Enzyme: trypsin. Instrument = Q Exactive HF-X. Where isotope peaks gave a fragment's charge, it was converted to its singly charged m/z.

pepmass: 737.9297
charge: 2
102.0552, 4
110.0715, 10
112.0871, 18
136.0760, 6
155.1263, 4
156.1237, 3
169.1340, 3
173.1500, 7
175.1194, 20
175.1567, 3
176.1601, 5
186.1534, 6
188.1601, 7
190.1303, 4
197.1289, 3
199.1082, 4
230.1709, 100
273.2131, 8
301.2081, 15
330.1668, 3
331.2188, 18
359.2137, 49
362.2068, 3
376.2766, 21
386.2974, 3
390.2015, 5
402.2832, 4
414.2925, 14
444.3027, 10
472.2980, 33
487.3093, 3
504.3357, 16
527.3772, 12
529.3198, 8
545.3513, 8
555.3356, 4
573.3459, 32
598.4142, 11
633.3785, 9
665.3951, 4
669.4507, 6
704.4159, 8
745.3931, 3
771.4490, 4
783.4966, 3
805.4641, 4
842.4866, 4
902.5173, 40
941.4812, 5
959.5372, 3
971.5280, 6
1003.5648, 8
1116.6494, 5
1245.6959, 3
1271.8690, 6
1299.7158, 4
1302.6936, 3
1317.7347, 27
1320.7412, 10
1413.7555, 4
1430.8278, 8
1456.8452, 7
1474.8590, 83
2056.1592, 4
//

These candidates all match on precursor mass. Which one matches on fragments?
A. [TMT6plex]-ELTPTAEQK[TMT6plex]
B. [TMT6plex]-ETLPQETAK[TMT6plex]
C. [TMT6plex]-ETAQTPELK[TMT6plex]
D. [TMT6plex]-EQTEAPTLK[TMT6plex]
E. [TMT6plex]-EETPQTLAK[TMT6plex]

Select A ([TMT6plex]-ELTPTAEQK[TMT6plex]). b and y ions matched: 14 for A, 6 for B, 3 for C, 3 for D and 3 for E.

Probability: 0.99
Matched peaks: {"y1+": 376.2766, "y2+": 504.3357, "y3+": 633.3785, "y4+": 704.4159, "y5+": 805.4641, "y6+": 902.5173, "y7+": 1003.5648, "y8+": 1116.6494, "b1+": 359.2137, "b2+": 472.2980, "b3+": 573.3459, "b5+": 771.4490, "b6+": 842.4866, "b7+": 971.5280, "y2-NH3+": 487.3093, "b3-H2O+": 555.3356, "a1+": 331.2188, "a2+": 444.3027, "a3+": 545.3513, "precursor+": 1474.8590, "Imm-E": 102.0552, "cleaved tag": 230.1709}